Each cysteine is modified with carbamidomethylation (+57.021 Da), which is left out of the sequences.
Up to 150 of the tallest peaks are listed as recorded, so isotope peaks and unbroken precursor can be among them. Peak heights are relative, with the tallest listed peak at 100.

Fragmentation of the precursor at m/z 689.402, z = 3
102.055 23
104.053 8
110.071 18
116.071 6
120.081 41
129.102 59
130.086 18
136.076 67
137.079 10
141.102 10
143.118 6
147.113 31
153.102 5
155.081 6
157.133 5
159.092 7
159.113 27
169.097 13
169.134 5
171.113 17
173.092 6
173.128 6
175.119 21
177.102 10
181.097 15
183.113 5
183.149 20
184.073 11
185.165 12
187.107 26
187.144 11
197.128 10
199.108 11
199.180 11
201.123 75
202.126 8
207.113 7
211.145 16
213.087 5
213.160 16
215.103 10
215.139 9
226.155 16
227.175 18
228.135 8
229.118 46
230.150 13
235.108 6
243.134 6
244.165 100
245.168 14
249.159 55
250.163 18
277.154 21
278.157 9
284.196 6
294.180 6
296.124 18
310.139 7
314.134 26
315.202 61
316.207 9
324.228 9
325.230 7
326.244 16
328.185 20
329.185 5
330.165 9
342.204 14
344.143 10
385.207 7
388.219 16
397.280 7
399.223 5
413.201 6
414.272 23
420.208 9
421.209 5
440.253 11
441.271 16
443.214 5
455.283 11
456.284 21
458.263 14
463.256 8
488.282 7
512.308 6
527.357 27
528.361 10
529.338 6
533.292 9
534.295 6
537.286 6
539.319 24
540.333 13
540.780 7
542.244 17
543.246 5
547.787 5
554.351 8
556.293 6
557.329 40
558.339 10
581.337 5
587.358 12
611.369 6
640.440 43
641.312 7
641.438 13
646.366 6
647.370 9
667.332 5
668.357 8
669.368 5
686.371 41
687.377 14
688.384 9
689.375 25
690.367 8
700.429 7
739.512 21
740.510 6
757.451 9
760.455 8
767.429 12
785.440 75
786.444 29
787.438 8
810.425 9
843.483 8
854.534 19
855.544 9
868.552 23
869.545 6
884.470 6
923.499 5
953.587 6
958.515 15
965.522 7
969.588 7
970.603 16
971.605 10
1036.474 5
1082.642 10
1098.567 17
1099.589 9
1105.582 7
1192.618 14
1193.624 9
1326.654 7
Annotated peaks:
147.113,y1 +K
244.165,y2 +P
315.202,y3 +A
557.329,y5 +IE
686.371,y6 +Q[+0.9840]
785.440,y7 +V
1082.642,y10 +LIA
243.134,b2 +EI
129.102,y1-H2O
130.086,y1-NH3
226.155,y2-H2O
539.319,y5-H2O
668.357,y6-H2O
767.429,y7-H2O
440.253,b9-H2O²⁺
102.055,a1
215.139,a2
228.135,internal-AVG
284.196,internal-IAV
342.204,internal-VQ[+0.9840]I
397.280,internal-LIAV
443.214,internal-Q[+0.9840]IEA
245.168,y2 isotope
316.207,y3 isotope
687.377,y6 isotope
688.384,y6 2nd isotope
786.444,y7 isotope
Proposed sequence: EIAVGLRGTSLIAVQ[+0.9840]IEAPK
Conf.: 90%
Other possibilities: none close
Modified residues: deamidation on Q15; Matched intensity: 29%; Cleavages seen: 8 of 19; From protein: Uncharacterized protein (NCU09499, Q7S1H2); Location: 394-413; Precursor neutral mass: 2065.184 Da; Stretches of unproven order: E1-I2, A3-S10, L11-A13, I16-E17

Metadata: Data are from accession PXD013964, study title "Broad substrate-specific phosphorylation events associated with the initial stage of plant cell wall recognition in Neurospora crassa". The sample derives from Neurospora crassa. Sample conditions: strain: FGSC 2489; genotype: wild type; medium: Vogel's salts, pre-grown on 2% sucrose; treatment: glucomannodextrins; dose: 2 mM; time: 2 minute. Enzyme used for proteolysis: trypsin. The mass spectrometer was Q Exactive.